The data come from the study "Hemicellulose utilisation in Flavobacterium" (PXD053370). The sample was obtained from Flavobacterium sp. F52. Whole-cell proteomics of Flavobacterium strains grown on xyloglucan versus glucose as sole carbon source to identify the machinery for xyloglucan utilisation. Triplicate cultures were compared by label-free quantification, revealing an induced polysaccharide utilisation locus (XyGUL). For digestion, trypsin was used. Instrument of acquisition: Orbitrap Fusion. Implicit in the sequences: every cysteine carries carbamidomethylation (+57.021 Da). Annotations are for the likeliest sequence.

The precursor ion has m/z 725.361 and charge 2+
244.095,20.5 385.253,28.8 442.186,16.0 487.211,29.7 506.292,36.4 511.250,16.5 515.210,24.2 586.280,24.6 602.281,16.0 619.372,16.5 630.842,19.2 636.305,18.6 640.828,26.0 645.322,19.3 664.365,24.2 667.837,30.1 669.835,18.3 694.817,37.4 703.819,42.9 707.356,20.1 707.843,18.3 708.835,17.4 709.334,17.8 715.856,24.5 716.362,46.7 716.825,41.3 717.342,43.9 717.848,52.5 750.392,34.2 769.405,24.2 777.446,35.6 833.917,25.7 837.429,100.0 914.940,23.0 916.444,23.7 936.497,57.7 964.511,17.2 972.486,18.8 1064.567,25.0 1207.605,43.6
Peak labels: y3 +PIR 385.253, y6 +FSM 750.392, y7 +S 837.429, y8 +V 936.497, b2 +NE 244.095, precursor-H2O++ 716.362
Best candidate: NENGVVSFSMPIR (fairly high)
PTMs: none
Intensity explained: 24%
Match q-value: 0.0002
Observed mass: 1448.707 Da
Order not fixed by the main ion series: N1-E2, N3-V5, F8-M10, P11-R13